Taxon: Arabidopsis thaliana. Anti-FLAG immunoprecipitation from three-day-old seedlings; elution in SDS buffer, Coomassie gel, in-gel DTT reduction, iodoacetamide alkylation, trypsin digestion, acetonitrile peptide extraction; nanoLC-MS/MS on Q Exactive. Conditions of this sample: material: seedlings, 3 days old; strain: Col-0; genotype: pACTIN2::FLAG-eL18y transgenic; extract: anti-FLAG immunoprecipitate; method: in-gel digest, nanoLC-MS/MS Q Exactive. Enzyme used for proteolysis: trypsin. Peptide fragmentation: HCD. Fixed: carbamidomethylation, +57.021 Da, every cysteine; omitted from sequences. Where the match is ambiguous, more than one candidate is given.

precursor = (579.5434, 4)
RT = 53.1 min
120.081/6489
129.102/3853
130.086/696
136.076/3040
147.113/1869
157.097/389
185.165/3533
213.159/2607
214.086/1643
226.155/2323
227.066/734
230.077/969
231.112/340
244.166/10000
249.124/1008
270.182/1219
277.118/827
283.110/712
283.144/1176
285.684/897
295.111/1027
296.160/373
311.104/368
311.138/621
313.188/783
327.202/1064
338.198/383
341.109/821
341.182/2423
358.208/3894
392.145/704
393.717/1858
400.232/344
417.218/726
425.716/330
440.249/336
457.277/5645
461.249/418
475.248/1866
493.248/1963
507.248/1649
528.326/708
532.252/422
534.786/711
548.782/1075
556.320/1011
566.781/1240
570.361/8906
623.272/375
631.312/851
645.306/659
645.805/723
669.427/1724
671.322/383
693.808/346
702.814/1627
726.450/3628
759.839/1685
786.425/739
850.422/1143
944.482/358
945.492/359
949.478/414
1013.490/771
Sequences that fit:
* RKDGVFM(ox)YFEDNAGVIVNPK | 99%
PTMs: oxidation on M7
Monoisotopic mass: 2314.1416 Da
Precursor error: +1.2 ppm
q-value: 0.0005
Neutral mass: 2314.144 Da
Order not fixed by the main ion series: R1-D3, G4-V5, F6-M7, F9-E10
Peak assignments:
120.081/6489 (imm F)
129.102/3853 (y1-H2O)
130.086/696 (y1-NH3)
136.076/3040 (imm Y)
147.113/1869 (y1)
157.097/389 (internal GV)
185.165/3533 (internal VI-CO)
213.159/2607 (internal VI)
214.086/1643 (?)
226.155/2323 (y2-H2O)
227.066/734 (?)
230.077/969 (internal DN)
231.112/340 (?)
244.166/10000 (y2)
249.124/1008 (internal FE-CO)
270.182/1219 (internal GVI)
277.118/827 (internal FE)
283.110/712 (internal M(ox)Y-CO)
283.144/1176 (internal YF-CO)
285.684/897 (y5++)
295.111/1027 (internal FM(ox))
296.160/373 (?)
311.104/368 (internal M(ox)Y)
311.138/621 (internal YF)
313.188/783 (?)
327.202/1064 (internal IVN)
338.198/383 (?)
341.109/821 (?)
341.182/2423 (y3-NH3)
358.208/3894 (y3)
392.145/704 (internal FED)
393.717/1858 (?)
400.232/344 (b3)
417.218/726 (?)
425.716/330 (b7++)
440.249/336 (y4-NH3)
457.277/5645 (y4)
461.249/418 (?)
475.248/1866 (?)
493.248/1963 (?)
507.248/1649 (b8++)
528.326/708 (a5)
532.252/422 (?)
534.786/711 (?)
548.782/1075 (?)
556.320/1011 (b5)
566.781/1240 (?)
570.361/8906 (y5)
623.272/375 (?)
631.312/851 (?)
645.306/659 (b10++)
645.805/723 (b10++ iso1)
669.427/1724 (y6)
671.322/383 (?)
693.808/346 (b11-H2O++)
702.814/1627 (b11++)
726.450/3628 (y7)
759.839/1685 (b12++)
786.425/739 (b7-CH4SO)
850.422/1143 (b7)
944.482/358 (?)
945.492/359 (?)
949.478/414 (?)
1013.490/771 (b8)